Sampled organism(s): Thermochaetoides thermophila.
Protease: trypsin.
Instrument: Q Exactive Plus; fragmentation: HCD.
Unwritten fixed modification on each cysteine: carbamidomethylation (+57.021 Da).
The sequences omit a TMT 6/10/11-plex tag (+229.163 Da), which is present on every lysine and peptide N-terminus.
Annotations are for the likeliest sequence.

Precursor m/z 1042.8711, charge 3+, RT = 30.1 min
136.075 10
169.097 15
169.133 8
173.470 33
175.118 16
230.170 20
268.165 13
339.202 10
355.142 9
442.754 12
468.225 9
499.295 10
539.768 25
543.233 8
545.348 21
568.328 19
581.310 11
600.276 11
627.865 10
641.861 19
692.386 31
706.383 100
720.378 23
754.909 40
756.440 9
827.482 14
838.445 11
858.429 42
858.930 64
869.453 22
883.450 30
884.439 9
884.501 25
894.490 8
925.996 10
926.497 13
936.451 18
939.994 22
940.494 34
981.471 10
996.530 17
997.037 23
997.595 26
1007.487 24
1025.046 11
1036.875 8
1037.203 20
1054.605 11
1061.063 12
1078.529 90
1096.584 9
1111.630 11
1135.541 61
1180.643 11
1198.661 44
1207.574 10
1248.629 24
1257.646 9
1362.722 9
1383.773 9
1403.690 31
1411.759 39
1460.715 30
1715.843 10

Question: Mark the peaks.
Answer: 175.12 y(1), 720.38 y(7), 936.45 y(9), 1007.49 y(10), 1078.53 y(11), 539.77 y(11)++, 1135.54 y(12), 1248.63 y(13), 1715.84 y(17), 858.43 y(17)++, 568.33 b(6)++, 641.86 b(7)++, 1411.76 b(8), 706.38 b(8)++, 754.91 b(9)++, 883.45 b(11)++, 939.99 b(12)++, 996.53 b(13)++, 1025.05 b(14)++, 1383.77 a(8), 1036.88 p-H2O+++, 1037.20 p-NH3+++, 355.14 int. PPC, 468.23 int. PPCL, 581.31 int. PPCLI, 230.17 cleaved tag, 858.93 y(17)++ isotope, 940.49 b(12)++ isotope, 997.04 b(13)++ isotope

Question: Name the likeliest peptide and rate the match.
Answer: SQGFKEFEPPCLIGAASEGGANVFR
Assignment confidence: 0.99

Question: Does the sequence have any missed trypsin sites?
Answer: Missed cleavage count: 1; located after K5.

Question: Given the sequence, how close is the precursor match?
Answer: That is an error of -3.0 ppm, since the calculated m/z is 1042.8743.

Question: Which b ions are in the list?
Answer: b6, b7, b8, b9, b11, b12, b13 and b14.